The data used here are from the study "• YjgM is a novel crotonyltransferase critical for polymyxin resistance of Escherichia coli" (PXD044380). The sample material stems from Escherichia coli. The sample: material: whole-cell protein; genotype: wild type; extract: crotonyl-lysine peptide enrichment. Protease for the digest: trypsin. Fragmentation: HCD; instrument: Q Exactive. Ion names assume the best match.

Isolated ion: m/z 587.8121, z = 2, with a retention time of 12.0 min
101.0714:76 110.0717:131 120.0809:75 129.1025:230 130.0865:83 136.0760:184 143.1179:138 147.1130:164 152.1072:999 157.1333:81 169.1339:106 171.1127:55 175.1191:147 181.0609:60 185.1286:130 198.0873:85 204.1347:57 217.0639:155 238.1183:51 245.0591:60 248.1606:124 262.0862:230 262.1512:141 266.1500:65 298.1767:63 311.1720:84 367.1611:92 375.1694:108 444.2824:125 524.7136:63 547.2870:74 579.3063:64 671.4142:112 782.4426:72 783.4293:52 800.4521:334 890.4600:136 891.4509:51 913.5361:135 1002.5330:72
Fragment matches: 129.1025 (y1-H2O), 130.0865 (y1-NH3), 147.1130 (y1), 198.0873 (b2-CH4SO), 245.0591 (b2-NH3), 248.1606 (y2), 262.0862 (b2), 311.1720 (b3-CH4SO), 375.1694 (b3), 444.2824 (y3), 671.4142 (y5), 782.4426 (y6-H2O), 783.4293 (y6-NH3), 800.4521 (y6), 913.5361 (y7)
Best candidate: M[+15.9949]NIENLK[+68.0262]TK (firm)
PTMs: oxidation on M1 and crotonylation on K7; Monoisotopic mass: 1173.6064 Da; Error: +2.8 ppm; Bonds covered: 6 of 8; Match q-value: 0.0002; Source protein: Protein GnsB (gnsB, P77695); Residues: 1-9; Neutral mass: 1173.610 Da; Order not shown by the fragments: M1-N2, N5-L6